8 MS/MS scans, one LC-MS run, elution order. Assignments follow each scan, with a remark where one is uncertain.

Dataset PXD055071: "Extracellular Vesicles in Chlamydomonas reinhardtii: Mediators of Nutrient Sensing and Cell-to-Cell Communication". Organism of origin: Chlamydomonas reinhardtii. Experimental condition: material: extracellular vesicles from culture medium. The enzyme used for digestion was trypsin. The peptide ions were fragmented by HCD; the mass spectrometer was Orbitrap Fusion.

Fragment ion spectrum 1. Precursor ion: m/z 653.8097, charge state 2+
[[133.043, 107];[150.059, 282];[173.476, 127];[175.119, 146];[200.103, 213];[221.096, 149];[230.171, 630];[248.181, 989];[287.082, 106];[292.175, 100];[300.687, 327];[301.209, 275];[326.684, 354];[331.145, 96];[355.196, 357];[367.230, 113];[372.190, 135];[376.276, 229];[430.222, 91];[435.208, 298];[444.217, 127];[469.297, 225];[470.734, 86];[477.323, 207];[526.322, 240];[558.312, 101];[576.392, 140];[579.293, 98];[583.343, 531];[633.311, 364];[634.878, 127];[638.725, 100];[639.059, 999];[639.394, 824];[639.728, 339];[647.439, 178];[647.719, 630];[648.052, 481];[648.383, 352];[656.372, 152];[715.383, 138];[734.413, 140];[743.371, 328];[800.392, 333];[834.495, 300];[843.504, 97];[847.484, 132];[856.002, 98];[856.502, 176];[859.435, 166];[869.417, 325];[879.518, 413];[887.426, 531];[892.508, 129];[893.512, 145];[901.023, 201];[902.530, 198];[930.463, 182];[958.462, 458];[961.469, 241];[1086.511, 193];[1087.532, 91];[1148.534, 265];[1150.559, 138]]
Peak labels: y1 +M at 150.06; y2 +A at 221.10; b1 +(+229.16)-A at 301.21; b3 +PA at 469.30; b4 +G at 526.32; b5 +G at 583.34; b6 +C(+57.02) at 743.37; b7 +G at 800.39; b8 +S at 887.43; b9 +A at 958.46; b10 +Q at 1086.51; y3-H2O at 331.15; b8-H2O at 869.42; a8 at 859.44; a9 at 930.46; immonium C(cam) at 133.04; whole tag at 230.17
Rank 1: (+229.16)-APAGGC(+57.02)GSAQAM (very high)
Precursor error: +3.1 ppm
Intensity explained: 30%
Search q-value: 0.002

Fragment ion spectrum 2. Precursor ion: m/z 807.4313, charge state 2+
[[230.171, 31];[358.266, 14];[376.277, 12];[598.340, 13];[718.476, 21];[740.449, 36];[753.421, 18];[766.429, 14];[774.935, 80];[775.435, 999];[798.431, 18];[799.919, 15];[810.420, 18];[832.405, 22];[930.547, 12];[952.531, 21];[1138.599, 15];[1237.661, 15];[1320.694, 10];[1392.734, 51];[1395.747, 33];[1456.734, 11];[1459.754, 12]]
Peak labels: y1 +K(+229.16) at 376.28; y5 at 718.48; y7 +PD(+21.98) at 952.53; y9 +GE at 1138.60; y10 +V at 1237.66; y1-H2O at 358.27; b4-CH4SO at 598.34; b6-CH4SO at 832.41; prec-CH4SO²⁺ at 775.44; prec-H2O²⁺ at 798.43; whole tag at 230.17
Rank 1: (+229.16)-M(+15.99)VGEPDIAGTK(+229.16), carrying a sodium ion in place of a proton (+21.982 Da) at an undetermined site (low)

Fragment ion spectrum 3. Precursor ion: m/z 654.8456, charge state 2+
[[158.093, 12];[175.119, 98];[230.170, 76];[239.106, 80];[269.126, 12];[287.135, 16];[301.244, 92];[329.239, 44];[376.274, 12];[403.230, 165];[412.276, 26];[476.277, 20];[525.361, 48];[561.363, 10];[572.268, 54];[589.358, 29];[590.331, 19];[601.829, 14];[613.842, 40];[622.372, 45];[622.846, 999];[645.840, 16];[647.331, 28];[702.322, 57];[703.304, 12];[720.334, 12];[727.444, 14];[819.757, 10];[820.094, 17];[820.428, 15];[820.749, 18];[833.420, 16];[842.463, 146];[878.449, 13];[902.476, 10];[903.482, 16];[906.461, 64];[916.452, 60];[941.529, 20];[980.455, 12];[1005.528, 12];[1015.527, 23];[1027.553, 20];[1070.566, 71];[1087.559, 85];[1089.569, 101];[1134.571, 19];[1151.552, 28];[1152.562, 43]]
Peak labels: y1 +R at 175.12; y3 +VE at 403.23; y5 +W(+15.99)D at 720.33; y6 +L at 833.42; y7 +M(+15.99) at 980.46; b1 +(+229.16)-V at 329.24; b2 +M(+15.99) at 476.28; b3 +L at 589.36; b5 +W(+15.99)D at 906.46; b6 +V at 1005.53; b7 +E at 1134.57; y1-NH3 at 158.09; y2-NH3 at 287.14; y5-H2O at 702.32; y5-NH3 at 703.30; y7-CH4SO at 916.45; b2-CH4SO at 412.28; b3-CH4SO at 525.36; b5-CH4SO at 842.46; b6-CH4SO at 941.53; a1 at 301.24; a3 at 561.36; prec-CH4SO²⁺ at 622.85; prec-H2O²⁺ at 645.84; whole tag at 230.17
Rank 1: (+229.16)-VM(+15.99)LW(+15.99)DVER (moderate)

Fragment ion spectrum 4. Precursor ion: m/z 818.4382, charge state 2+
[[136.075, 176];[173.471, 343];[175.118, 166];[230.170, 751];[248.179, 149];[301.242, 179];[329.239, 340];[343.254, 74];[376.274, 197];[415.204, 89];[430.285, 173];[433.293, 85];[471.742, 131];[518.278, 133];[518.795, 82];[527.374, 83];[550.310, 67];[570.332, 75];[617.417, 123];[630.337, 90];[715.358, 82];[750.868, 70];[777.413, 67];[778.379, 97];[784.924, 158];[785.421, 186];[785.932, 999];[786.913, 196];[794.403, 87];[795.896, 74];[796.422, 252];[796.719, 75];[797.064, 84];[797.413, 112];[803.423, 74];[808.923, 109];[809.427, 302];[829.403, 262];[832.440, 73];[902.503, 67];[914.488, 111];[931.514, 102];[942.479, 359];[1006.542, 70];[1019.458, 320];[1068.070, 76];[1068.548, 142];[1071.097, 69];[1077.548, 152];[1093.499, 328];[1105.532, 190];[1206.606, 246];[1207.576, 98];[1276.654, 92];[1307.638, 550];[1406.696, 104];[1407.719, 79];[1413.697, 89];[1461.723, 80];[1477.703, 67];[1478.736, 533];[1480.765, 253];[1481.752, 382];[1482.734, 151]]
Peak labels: y1 +R at 175.12; y7 at 630.34; y11 at 1093.50; y12 +L at 1206.61; y13 +T at 1307.64; b1 +(+229.16)-V at 329.24; b2 +T at 430.29; b7 at 1006.54; b10 +AQA at 1276.65; y10-NH3 at 1019.46; a1 at 301.24; prec-H2O²⁺ at 809.43; whole tag at 230.17
Rank 1: (+229.16)-VTLGW(+31.99)STAQAAGGR (low)

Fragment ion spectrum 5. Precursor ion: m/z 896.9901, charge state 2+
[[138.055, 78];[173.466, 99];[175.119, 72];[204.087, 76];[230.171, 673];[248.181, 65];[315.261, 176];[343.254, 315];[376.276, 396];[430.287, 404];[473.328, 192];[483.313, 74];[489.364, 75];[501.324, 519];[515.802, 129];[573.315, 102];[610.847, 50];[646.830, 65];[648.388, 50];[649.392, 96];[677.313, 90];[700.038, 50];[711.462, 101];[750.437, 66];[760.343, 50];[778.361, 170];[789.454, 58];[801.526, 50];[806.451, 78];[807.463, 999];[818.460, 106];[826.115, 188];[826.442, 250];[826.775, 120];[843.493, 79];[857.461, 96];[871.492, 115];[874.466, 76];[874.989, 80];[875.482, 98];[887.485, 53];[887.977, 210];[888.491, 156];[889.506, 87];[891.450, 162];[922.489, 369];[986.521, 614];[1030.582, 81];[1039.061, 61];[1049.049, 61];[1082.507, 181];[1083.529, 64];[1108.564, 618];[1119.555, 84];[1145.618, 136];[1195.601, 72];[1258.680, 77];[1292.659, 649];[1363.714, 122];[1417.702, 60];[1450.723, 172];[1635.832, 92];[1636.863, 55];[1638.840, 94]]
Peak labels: y1 +K(+229.16) at 376.28; y2 +L at 489.36; y3 +C(+57.02) at 649.39; y4 +T at 750.44; y5 +G at 807.46; y6 +N(+0.98) at 922.49; y7 +C(+57.02) at 1082.51; y8 +L at 1195.60; y9 +P at 1292.66; y9²⁺ at 646.83; y11 +SA at 1450.72; b1 +(+229.16)-L at 343.25; b2 +S at 430.29; b3 +A at 501.32; b5 +PL at 711.46; b6 +C(+57.02) at 871.49; b7 +N(+0.98) at 986.52; b11 at 1417.70; y5-H2O at 789.45; b3-H2O at 483.31; a1 at 315.26; a3 at 473.33; a6 at 843.49; prec-H2O²⁺ at 887.98; whole tag at 230.17
Rank 1: (+229.16)-LSAPLC(+57.02)N(+0.98)GTC(+57.02)LK(+229.16) (very high)
Precursor error: +1.5 ppm
Intensity explained: 61%
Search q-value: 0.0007

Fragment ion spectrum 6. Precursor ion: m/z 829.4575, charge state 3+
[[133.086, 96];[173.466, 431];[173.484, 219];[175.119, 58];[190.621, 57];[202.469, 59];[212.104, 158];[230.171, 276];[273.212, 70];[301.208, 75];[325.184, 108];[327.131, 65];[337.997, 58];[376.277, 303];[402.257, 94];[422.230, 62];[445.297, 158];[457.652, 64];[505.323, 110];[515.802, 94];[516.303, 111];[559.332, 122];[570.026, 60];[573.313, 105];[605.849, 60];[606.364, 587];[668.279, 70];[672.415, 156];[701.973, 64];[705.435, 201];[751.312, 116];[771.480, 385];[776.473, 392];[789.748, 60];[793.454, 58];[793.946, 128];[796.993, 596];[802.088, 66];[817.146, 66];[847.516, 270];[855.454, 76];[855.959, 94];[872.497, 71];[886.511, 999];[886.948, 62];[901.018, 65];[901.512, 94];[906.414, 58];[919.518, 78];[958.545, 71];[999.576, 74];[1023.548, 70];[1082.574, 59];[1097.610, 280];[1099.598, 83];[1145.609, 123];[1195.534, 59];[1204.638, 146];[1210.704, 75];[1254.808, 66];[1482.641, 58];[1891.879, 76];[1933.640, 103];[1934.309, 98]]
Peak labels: y1 +K(+229.16) at 376.28; y2 +E at 505.32; y3 +T at 606.36; y4 +V at 705.44; y5 +A at 776.47; y6 +A at 847.52; y9 +NDQ at 1204.64; b3 +(+229.16)-VET at 559.33; b4 +I at 672.42; b5 +V at 771.48; b6 +D at 886.51; b8 +PN at 1097.61; b9 +L at 1210.70; y7-NH3 at 958.55; internal PN at 212.10; internal DPN at 327.13; whole tag at 230.17
Rank 1: (+229.16)-VETIVDPNLANDQAAVTEK(+229.16) at M+1 (very high)
Intensity explained: 49%
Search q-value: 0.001

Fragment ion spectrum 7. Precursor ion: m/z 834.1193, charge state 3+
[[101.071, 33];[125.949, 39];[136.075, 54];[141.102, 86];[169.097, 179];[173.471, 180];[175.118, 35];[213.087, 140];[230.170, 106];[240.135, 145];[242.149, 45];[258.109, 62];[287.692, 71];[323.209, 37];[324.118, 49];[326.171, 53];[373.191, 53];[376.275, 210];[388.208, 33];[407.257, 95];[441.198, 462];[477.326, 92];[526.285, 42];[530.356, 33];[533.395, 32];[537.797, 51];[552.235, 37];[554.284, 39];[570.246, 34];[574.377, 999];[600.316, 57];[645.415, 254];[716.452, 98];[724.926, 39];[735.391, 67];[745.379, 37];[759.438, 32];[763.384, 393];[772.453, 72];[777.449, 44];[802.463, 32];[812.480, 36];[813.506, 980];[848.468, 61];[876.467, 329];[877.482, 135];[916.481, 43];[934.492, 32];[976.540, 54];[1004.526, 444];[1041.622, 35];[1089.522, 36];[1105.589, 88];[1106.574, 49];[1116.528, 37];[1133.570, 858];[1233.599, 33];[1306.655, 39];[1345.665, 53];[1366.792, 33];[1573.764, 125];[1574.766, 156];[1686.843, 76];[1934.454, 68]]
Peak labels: y1 +K(+229.16) at 376.28; y2 +T at 477.33; y3 +P at 574.38; y3²⁺ at 287.69; y4 +A at 645.42; y4²⁺ at 323.21; y5 +A at 716.45; y6 +P at 813.51; y6²⁺ at 407.26; y8 +DL at 1041.62; y11 +PDL at 1366.79; b4 at 600.32; b5 +Y at 763.38; b6 +L at 876.47; b7 +Q at 1004.53; b8 +E at 1133.57; b12 at 1573.76; b13 +L at 1686.84; b5-H2O at 745.38; a5 at 735.39; a6 at 848.47; internal PA-CO at 141.10; internal PA at 169.10; internal PD at 213.09; internal PAA at 240.14; internal LQ at 242.15; internal QE at 258.11; internal PDL at 326.17; internal PDLD at 441.20; internal PDLDL at 554.28; immonium Q at 101.07; immonium Y at 136.08; whole tag at 230.17; b12 M+1 at 1574.77
Rank 1: (+229.16)-EGPSYLQEPDLDLPAAPTK(+229.16) at M+1 (very high)
Intensity explained: 82%
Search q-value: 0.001

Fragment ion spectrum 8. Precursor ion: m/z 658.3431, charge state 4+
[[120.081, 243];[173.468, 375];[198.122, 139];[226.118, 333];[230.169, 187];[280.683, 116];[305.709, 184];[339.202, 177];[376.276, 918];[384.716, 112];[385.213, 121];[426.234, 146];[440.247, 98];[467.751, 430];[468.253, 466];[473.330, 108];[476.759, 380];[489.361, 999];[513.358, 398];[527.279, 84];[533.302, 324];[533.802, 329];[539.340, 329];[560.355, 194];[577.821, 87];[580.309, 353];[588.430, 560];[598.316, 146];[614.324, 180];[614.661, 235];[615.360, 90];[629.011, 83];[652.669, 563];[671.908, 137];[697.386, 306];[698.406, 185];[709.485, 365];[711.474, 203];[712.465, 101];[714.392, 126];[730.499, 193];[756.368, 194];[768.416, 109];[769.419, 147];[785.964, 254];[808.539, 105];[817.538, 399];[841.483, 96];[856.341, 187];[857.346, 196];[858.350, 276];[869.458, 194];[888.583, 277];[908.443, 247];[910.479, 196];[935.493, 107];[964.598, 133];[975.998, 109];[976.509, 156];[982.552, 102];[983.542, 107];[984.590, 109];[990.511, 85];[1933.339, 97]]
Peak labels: y1 +K(+229.16) at 376.28; y2 +Y at 539.34; y11²⁺ at 756.37; b3 +(+229.16)-VLA at 513.36; b5 +PT at 711.47; immonium F at 120.08; whole tag at 230.17
Rank 1: (+229.16)-VLAPTFNFYGTDDQSAIYK(+229.16) with a sodium ion in place of a proton (+21.982 Da); the site is not settled (low)